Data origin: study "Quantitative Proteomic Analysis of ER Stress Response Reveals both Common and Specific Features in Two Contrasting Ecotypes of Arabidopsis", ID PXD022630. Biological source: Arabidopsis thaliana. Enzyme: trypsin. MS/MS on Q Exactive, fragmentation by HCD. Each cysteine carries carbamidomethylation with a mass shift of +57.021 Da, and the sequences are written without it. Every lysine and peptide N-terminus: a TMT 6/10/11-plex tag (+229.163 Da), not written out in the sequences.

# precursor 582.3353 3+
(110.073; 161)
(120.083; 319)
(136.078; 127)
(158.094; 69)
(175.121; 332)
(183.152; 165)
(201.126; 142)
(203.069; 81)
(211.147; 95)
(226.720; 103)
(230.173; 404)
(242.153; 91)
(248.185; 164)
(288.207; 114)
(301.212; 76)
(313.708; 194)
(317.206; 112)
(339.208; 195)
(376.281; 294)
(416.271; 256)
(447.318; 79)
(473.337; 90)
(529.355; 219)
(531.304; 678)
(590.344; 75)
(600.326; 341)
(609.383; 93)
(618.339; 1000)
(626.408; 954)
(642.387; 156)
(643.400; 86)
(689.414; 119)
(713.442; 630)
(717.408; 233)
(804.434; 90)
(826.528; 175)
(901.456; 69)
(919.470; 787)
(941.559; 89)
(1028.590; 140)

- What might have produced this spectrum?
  {"SVDSVSDLSPLQIR": "99%"}

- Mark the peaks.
  175.121 (y1), 288.207 (y2), 529.355 (y4), 626.408 (y5), 313.708 (y5^2+), 713.442 (y6), 826.528 (y7), 941.559 (y8), 1028.590 (y9), 317.206 (b1), 531.304 (b3), 618.339 (b4), 717.408 (b5), 804.434 (b6), 919.470 (b7), 158.094 (y1-17), 609.383 (y5-17), 600.326 (b4-18), 901.456 (b7-18), 590.344 (a4), 689.414 (a5), 183.152 (int(PL-28)), 201.126 (int(LS)), 203.069 (int(DS)), 211.147 (int(PL)), 242.153 (int(LQ)), 339.208 (int(PLQ)), 230.173 (cleaved tag)

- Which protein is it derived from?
  Carboxylesterase 20 (CXE20, Q9LVB8), residues 179 to 192 (other genes whose proteins hold it: 2).

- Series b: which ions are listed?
  b1, b3, b4, b5, b6 and b7.

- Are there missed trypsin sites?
  None.

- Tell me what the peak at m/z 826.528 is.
  Peak m/z 826.528 -> y7: the last 7 residues (LSPLQIR), charge 1+.